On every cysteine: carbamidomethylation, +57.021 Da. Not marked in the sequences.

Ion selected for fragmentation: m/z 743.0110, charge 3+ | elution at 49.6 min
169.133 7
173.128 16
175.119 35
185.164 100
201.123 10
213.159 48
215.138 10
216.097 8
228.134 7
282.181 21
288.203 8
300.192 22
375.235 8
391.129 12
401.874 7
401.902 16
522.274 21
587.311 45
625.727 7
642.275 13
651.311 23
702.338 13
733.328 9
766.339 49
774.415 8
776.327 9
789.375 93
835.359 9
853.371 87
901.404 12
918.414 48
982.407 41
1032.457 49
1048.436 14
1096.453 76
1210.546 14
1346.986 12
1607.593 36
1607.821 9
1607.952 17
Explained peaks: 173.128 = internal LS-CO, 175.119 = y_1, 185.164 = a_2, 201.123 = internal LS, 213.159 = b_2, 215.138 = internal LT, 216.097 = internal TN, 228.134 = internal LN, 282.181 = b_3-H2O, 288.203 = y_2, 300.192 = b_3, 375.235 = y_3, 391.129 = internal NEM(+15.99), 522.274 = y_4, 587.311 = y_5-CH4SO, 651.311 = y_5, 702.338 = y_6-CH4SO, 766.339 = y_6, 789.375 = y_7-CH4SO, 835.359 = y_7-H2O, 853.371 = y_7, 918.414 = y_8-CH4SO, 982.407 = y_8, 1032.457 = y_9-CH4SO, 1096.453 = y_9
Candidate peptides: {"VLSLTNNEM(+15.99)LNESDEM(+15.99)SIR": "99%"}
Molecular formula: C89H151N25O37S2; Theoretical neutral mass: 2226.0144 Da; Matched intensity: 82%; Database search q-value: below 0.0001; Order not shown by the fragments: V1-L2, L4-L10

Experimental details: Species: Schistosoma mansoni. Dissected worm fragments were sonicated, denatured with RapiGest, reduced, alkylated and trypsin-digested; 700 ng of peptides per run were separated over a 90 min gradient on a Q Exactive HF in positive mode with Top16 DDA. The sample: material: esophageal fragment of adult worm; time: adult, 45 days after mouse infection. The proteins were cleaved with trypsin. Tandem mass spectra were obtained on Q Exactive HF.